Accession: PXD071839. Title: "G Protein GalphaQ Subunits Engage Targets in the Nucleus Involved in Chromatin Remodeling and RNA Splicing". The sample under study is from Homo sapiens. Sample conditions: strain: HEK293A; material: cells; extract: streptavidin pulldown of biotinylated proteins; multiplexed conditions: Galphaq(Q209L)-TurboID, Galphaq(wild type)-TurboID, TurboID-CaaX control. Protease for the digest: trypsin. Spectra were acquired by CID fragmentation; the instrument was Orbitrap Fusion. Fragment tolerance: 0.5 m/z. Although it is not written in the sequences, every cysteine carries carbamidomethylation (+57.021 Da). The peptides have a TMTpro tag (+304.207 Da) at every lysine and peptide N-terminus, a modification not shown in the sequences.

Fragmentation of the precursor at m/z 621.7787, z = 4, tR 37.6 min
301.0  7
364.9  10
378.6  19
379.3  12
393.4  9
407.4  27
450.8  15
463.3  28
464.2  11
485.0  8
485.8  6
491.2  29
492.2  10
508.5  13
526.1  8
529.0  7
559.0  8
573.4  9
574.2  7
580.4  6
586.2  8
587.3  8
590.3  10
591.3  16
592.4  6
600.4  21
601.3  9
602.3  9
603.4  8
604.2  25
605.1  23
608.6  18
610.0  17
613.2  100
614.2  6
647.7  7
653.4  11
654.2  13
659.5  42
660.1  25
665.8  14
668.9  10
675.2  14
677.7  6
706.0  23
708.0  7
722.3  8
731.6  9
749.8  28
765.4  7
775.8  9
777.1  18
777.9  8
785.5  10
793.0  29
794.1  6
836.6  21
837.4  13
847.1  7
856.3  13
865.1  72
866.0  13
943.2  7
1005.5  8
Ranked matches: unknown